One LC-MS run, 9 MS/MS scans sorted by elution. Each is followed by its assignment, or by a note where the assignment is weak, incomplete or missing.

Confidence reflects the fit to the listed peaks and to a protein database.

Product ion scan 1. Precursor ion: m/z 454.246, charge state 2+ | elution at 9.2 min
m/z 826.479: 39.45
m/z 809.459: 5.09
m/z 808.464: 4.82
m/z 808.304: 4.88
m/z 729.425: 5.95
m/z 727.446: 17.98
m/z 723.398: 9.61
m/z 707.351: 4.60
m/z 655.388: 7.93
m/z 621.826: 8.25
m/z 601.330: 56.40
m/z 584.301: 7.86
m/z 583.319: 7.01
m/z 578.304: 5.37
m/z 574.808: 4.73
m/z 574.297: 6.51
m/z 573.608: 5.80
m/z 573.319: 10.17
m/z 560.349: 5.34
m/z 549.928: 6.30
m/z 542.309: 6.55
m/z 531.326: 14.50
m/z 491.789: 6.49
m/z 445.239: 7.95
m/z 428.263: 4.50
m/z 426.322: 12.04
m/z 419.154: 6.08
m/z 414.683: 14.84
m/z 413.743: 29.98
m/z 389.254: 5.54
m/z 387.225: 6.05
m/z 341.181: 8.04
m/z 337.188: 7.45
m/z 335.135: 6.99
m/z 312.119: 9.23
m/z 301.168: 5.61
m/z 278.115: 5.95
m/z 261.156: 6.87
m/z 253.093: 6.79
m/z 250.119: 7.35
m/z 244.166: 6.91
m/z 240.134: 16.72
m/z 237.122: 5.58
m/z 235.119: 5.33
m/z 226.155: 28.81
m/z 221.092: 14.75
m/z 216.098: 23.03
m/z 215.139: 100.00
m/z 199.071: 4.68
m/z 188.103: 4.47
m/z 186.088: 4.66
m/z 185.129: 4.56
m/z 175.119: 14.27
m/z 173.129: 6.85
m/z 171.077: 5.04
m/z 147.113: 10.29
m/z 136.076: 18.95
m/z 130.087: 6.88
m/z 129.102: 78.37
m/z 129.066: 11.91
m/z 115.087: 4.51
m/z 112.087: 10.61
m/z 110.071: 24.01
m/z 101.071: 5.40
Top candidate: DHLNPGVR
Match confidence: 50%
Close rivals: other (50%)
Annotation: 175.119 (y(1)); 428.263 (y(4)); 542.309 (y(5)); 655.388 (y(6)); 253.093 (b(2)); 445.239 (p-H2O 2+); 110.071 (Imm-H); 112.087 (Imm-R-NH3)

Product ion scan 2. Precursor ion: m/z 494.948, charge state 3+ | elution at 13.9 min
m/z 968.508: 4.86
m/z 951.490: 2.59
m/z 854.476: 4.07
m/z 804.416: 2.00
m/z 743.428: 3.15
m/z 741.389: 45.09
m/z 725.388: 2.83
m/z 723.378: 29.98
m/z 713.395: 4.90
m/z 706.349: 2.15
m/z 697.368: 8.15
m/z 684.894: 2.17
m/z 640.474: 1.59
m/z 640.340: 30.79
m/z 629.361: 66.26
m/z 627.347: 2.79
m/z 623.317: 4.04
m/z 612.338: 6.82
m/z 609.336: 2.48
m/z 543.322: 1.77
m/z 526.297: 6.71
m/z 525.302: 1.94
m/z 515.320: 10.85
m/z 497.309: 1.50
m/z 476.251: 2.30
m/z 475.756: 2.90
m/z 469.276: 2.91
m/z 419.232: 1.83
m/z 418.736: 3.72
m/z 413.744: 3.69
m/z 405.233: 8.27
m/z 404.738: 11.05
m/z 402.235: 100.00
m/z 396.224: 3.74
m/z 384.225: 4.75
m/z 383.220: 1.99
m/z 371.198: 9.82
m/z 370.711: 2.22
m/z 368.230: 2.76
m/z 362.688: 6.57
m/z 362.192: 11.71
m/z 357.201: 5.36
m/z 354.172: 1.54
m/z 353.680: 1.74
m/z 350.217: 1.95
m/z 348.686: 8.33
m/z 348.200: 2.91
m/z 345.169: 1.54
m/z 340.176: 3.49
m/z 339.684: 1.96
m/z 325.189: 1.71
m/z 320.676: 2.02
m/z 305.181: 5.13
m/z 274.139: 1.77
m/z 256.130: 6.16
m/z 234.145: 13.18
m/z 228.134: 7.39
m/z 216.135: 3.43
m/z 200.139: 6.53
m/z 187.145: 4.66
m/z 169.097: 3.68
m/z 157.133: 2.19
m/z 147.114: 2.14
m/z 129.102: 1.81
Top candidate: unknown

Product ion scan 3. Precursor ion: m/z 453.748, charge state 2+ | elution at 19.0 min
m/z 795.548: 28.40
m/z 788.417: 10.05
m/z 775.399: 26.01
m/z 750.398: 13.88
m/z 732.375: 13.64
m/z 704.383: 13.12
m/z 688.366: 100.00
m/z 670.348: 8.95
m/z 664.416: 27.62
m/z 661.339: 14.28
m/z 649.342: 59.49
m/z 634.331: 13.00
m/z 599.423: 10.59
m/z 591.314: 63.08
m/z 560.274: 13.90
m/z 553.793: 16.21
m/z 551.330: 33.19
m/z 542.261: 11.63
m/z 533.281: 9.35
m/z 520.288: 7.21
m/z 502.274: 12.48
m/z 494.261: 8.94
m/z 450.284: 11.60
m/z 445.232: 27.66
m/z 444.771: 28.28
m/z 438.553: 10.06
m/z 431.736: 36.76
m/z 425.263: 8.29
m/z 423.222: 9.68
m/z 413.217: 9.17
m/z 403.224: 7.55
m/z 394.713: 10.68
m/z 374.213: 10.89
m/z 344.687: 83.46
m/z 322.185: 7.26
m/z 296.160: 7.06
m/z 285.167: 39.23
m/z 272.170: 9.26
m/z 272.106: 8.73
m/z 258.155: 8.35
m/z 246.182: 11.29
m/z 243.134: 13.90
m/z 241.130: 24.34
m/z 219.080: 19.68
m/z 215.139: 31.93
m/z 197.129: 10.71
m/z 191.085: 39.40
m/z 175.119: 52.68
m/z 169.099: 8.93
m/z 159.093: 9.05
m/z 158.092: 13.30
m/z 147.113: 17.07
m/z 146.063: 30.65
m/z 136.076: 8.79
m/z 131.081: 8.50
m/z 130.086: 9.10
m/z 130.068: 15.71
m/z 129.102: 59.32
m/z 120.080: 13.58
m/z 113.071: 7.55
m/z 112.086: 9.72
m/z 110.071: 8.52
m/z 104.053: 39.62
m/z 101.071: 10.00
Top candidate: RNVYAGAR
Match confidence: 35%
Close rivals: KFLMDPR (10%); other (55%)
Annotation, taking the likeliest candidate: 175.119 (y(1)); 374.213 (y(4)); 533.281 (b(4)); 661.339 (b(6)); 732.375 (b(7)); 158.092 (y(1)-NH3); 285.167 (y(3)-H2O); 704.383 (a(7)); 445.232 (p-NH3 2+); 112.086 (Imm-R-NH3); 136.076 (Imm-Y)
Likely co-fragmented peptide: MSPPAFEK (2+, m/z 453.72): 147.113 (y(1)); 219.080 (b(2)); 423.222 (y(3)); 494.261 (y(4)); 591.314 (y(5)); 688.366 (y(6)); 775.399 (y(7))

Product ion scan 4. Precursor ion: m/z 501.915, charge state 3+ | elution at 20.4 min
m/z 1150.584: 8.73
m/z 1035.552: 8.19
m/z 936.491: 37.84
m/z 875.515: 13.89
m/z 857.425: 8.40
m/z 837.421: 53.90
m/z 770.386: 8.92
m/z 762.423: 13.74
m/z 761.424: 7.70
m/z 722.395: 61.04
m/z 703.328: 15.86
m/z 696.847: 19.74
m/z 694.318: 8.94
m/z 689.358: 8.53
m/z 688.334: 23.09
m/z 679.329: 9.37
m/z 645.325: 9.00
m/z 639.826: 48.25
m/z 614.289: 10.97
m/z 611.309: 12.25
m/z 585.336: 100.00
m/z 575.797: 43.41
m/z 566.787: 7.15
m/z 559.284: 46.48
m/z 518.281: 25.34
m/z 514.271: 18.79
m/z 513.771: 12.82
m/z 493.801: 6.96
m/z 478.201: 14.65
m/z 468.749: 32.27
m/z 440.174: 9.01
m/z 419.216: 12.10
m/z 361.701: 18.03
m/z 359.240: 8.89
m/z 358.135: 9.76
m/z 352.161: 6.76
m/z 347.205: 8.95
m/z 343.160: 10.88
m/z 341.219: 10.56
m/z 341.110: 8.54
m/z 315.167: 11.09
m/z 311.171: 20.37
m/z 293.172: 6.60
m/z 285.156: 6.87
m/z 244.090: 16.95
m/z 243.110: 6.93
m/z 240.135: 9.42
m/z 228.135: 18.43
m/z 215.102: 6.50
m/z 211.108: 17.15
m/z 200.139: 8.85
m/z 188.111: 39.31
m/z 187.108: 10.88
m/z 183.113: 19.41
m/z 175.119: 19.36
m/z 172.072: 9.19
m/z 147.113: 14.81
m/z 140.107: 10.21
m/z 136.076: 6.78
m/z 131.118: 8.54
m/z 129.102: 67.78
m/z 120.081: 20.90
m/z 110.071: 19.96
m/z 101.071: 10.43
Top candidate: no peptide assigned
Some peaks fit a peptide that may have been co-isolated: LNGADVVDHPELAR (3+, m/z 502.60): 175.119 (y(1)); 228.135 (b(2)); 285.156 (b(3)); 359.240 (y(3)); 585.336 (y(5)); 722.395 (y(6)); 837.421 (y(7)); 936.491 (y(8)); 1035.552 (y(9)); 1150.584 (y(10))

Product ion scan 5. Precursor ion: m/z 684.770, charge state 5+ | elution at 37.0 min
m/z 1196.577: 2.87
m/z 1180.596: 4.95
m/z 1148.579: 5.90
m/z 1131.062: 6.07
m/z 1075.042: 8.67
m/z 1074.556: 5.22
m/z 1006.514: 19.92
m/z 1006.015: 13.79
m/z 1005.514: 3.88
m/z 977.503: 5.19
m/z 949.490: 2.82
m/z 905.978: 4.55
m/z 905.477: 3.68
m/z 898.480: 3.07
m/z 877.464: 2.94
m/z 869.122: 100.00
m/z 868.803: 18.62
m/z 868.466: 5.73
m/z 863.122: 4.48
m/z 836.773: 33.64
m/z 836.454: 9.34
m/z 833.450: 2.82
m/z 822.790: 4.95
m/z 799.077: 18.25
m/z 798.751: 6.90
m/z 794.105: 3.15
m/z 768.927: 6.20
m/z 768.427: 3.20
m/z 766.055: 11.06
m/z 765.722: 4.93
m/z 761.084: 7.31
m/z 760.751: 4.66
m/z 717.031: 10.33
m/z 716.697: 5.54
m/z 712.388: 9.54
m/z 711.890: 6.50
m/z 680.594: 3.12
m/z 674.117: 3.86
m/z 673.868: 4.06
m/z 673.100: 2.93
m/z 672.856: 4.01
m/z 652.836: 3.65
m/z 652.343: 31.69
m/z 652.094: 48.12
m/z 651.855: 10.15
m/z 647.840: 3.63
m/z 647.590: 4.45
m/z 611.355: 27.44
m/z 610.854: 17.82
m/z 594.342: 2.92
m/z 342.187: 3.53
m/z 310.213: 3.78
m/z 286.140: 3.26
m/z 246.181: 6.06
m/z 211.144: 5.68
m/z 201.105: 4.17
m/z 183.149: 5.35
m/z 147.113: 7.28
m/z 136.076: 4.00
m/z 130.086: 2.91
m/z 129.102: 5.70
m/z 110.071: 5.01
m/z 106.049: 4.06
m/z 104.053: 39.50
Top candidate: unknown

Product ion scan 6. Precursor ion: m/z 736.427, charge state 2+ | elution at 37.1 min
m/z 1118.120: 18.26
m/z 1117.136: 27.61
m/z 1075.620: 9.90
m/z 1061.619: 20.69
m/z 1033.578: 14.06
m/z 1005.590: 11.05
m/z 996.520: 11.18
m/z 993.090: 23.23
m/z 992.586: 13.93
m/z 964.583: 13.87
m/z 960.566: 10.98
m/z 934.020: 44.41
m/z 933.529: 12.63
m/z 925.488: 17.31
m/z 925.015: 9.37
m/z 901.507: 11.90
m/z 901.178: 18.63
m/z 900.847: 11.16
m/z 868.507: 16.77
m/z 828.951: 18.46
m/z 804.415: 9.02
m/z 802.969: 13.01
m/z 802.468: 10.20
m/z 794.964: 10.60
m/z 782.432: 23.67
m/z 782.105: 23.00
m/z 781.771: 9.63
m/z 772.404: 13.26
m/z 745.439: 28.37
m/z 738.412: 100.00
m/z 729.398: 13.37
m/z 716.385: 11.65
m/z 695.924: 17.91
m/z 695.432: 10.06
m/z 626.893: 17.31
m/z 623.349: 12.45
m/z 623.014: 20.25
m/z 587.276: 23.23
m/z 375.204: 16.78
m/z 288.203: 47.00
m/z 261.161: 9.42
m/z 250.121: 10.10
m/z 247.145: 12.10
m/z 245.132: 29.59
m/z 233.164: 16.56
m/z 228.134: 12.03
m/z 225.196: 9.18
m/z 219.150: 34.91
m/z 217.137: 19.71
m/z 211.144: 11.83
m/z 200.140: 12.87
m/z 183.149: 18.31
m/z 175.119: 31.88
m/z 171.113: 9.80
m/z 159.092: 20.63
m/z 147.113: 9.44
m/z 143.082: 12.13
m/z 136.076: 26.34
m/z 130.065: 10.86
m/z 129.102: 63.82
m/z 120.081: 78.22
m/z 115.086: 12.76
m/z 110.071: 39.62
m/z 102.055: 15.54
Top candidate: none found

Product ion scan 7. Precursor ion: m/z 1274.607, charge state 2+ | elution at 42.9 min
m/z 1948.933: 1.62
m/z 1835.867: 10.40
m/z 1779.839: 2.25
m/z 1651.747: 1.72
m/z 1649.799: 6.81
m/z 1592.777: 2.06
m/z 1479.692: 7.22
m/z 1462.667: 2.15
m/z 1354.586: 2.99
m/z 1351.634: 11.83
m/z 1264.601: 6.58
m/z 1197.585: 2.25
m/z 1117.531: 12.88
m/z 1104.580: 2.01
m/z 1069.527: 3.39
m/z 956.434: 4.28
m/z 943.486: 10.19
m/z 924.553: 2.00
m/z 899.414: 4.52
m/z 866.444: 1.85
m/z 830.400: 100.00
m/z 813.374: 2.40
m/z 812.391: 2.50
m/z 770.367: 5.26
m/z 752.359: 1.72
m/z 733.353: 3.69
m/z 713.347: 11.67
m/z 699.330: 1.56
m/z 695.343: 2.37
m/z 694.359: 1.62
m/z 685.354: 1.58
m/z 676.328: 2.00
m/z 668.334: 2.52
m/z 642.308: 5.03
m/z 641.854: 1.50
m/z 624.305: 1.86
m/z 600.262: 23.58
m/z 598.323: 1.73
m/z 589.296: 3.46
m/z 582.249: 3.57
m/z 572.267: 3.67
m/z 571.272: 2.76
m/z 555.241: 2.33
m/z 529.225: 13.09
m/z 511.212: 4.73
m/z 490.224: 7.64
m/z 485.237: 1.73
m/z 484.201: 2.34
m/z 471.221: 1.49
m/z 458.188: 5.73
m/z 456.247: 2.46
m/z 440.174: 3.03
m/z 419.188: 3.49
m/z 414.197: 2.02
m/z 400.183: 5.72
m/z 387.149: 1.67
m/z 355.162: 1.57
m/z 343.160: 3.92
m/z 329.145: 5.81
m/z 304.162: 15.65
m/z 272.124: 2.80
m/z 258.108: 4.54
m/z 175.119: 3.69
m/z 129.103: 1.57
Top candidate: GDVEQAAGEYLIRDHGKEEFER
Match confidence: 60%
Close rivals: other (40%)
Annotation: 175.119 (y(1)); 304.162 (y(2)); 272.124 (b(3)); 529.225 (b(5)); 600.262 (b(6)); 511.212 (b(5)-H2O); 582.249 (b(6)-H2O); 572.267 (a(6))

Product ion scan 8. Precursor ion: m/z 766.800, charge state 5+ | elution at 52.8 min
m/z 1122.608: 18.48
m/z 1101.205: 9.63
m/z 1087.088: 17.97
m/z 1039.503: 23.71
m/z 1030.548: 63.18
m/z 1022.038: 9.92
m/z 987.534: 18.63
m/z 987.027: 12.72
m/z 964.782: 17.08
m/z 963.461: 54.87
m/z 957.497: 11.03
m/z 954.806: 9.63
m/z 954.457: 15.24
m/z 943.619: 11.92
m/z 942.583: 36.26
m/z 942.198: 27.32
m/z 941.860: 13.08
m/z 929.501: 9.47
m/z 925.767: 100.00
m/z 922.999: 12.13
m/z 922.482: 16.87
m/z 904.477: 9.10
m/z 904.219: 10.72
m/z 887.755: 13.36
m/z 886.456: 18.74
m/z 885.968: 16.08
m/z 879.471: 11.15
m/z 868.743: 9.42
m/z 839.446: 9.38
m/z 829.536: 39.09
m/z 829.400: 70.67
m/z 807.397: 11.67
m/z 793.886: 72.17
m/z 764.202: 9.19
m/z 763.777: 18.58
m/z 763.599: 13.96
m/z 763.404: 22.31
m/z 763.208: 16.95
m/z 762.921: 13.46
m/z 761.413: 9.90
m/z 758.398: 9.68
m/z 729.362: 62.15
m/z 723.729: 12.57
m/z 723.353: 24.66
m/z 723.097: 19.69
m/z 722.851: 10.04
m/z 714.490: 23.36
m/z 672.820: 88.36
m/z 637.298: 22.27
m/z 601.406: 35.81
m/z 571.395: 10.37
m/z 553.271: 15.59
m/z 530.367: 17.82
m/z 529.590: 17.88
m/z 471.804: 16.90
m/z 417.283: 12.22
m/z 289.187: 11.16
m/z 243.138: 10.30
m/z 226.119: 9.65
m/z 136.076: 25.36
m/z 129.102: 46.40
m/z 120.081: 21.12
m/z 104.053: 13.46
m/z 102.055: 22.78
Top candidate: unassigned

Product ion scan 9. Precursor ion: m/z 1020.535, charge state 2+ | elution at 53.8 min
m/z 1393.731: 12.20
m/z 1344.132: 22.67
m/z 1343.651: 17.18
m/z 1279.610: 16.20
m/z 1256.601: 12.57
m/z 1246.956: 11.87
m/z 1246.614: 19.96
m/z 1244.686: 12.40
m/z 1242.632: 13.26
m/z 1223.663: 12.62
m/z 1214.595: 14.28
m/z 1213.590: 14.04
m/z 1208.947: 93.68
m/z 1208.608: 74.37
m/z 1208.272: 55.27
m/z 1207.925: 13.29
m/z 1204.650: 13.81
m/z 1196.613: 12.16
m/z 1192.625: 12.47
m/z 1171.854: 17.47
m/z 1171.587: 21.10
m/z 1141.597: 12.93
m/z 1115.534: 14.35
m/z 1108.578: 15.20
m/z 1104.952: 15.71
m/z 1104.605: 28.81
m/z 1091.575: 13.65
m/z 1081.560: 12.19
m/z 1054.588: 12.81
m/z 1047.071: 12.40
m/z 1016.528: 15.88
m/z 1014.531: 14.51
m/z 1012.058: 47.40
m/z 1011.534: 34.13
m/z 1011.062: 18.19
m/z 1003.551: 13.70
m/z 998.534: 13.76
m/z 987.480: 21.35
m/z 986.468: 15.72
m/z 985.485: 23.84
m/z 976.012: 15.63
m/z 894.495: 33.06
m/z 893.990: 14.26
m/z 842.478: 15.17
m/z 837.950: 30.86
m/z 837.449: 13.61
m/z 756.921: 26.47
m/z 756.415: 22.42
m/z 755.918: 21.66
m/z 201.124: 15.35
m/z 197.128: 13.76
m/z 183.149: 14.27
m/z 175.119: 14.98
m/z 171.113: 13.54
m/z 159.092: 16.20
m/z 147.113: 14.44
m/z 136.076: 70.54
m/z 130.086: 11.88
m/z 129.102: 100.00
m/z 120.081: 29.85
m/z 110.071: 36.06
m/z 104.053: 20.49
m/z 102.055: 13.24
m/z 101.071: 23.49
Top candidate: none found

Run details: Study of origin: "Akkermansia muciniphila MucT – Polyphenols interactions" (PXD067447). Derived from Akkermansia muciniphila ATCC BAA-835. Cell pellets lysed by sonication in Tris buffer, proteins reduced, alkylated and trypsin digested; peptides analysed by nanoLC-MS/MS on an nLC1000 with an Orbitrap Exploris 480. Experimental condition: strain: MucT (ATCC BAA-835); material: cells; medium: basal medium; treatment: vehicle control; time: 21 h. Protease for the digest: trypsin. Setup: Orbitrap Exploris 480, HCD.